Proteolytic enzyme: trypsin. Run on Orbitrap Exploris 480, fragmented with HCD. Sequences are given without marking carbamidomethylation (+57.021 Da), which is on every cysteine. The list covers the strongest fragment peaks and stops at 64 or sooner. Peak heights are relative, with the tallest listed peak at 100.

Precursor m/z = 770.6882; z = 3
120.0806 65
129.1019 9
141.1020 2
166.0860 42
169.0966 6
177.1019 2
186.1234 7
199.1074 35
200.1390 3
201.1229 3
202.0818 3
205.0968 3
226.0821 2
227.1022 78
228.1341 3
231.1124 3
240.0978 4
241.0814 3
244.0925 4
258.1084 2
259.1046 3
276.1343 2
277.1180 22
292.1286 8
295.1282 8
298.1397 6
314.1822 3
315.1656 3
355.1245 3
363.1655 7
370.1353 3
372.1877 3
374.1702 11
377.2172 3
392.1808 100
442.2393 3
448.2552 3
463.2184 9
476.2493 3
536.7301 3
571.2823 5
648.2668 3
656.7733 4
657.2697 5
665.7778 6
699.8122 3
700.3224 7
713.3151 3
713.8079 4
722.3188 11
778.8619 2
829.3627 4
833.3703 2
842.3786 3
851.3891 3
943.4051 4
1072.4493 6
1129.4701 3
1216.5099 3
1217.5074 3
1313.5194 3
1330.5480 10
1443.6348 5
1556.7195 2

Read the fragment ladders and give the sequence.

The neutral mass calculated from the precursor m/z 770.6882 and charge 3+ is 2309.043 Da.

y series from the C-terminal end, starting value H2O + H+ (19.018):
y1 166.0860: +147.0682 = F
y2 295.1282: +129.0422 = E
y3 392.1808: +97.0526 = P
y4 463.2184: +71.0376 = A
From: last y ion; to: whole peptide (MH+); difference: 1846.83 = an unassigned stretch

b series, read from the N-terminus, beginning at a proton (1.007):
b2 186.1234: +185.1161 = maybe G + K; order not shown
b3 314.1822: +128.0588 = Q
b4 442.2393: +128.0571 = Q
b5 571.2823: +129.0430 = E
b6 700.3224: +129.0401 = E
b7 829.3627: +129.0403 = E
b8 943.4051: +114.0424 = N
b9 1072.4493: +129.0442 = E
b10 1129.4701: +57.0208 = G
b11 1216.5099: +87.0398 = S
b12 1330.5480: +114.0381 = N
b13 1443.6348: +113.0868 = L/I
b14 1556.7195: +113.0847 = L/I

Between the cleavages of b 1556.7195 and y 463.2184, by the precursor mass: 291.12 = maybe Q + Y; order not shown

Reading, N- to C-terminus: [gap 185.1161]QQEEENEGSNLL[gap 291.12]APEF (unresolved stretches are given as masses). Read L as L or I.

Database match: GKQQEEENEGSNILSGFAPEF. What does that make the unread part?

The gap of 185.1161 is GK, calculated 185.116.
The gap of 291.12 is SGF, calculated 291.122.
The peptide's calculated mass is 2309.045 Da.

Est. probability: 99%
Ions assigned:
120.08,immonium F
166.09,y(1)
169.10,b(2)-NH3
177.10,int GF-CO
186.12,b(2)
199.11,int PE-CO
200.14,int NI-CO
201.12,int LS
202.08,int SN
205.10,int GF
226.08,int EN-H2O
227.10,int PE
228.13,int NI
240.10,int QE-H2O
244.09,int EN
258.11,int QE
259.10,int GSN
276.13,int GFA
277.12,y(2)-H2O
292.13,int SGF
295.13,y(2)
298.14,int APE
314.18,b(3)
315.17,int SNI
363.17,int SGFA
372.19,int GSNI
374.17,y(3)-H2O
392.18,y(3)
442.24,b(4)
463.22,y(4)
536.73,b(9)²⁺
571.28,b(5)
656.77,b(12)-H2O²⁺
657.27,b(12)-NH3²⁺
665.78,b(12)²⁺
700.32,b(6)
713.32,b(13)-H2O²⁺
713.81,b(13)-NH3²⁺
722.32,b(13)²⁺
778.86,b(14)²⁺
829.36,b(7)
842.38,b(16)-NH3²⁺
943.41,b(8)
1072.45,b(9)
1129.47,b(10)
1216.51,b(11)
1217.51,b(11) 13C
1313.52,b(12)-NH3
1330.55,b(12)
1443.63,b(13)
1556.72,b(14)